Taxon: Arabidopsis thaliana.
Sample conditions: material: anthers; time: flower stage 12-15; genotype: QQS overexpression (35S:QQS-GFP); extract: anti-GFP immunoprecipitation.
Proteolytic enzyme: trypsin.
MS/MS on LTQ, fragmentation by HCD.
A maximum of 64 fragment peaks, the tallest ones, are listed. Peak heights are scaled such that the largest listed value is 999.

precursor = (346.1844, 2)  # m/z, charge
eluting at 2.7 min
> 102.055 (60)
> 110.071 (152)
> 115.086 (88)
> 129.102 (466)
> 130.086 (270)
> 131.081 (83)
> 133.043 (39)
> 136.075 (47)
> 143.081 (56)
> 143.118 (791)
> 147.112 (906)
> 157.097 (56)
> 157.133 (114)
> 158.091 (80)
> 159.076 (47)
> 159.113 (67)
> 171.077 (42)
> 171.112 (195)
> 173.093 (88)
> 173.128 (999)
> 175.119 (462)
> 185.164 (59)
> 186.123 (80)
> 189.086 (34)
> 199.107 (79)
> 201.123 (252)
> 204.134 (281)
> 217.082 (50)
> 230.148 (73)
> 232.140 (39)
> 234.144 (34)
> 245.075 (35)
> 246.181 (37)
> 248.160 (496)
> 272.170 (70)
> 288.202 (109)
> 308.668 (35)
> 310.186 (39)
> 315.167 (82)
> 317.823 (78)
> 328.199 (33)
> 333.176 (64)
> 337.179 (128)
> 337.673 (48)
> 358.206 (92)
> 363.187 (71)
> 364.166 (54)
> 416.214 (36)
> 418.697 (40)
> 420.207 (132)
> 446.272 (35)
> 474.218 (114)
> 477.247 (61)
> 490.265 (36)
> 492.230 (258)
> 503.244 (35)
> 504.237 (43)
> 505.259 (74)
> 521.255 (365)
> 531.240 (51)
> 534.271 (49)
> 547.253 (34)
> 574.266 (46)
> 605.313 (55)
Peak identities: 147.112: y1 +K, 204.134: y2 +G, 333.176: y3 +E, 420.207: y4 +S, 521.255: y5 +T, 171.112: b2 +GL, 129.102: y1-H2O, 130.086: y1-NH3, 186.123: y2-H2O, 315.167: y3-H2O, 503.244: y5-H2O, 308.668: y6-H2O^2+, 143.118: a2, 337.179: prec-H2O^2+, 337.673: prec-NH3^2+, 102.055: imm. E
Assignment: GLTSEGK
P(correct): 0.85
Alternatives: none found
Theoretical neutral mass: 690.3548 Da
Backbone bonds with an ion: 5 of 6
Observed mass: 690.354 Da
Stretches of unproven order: G1-L2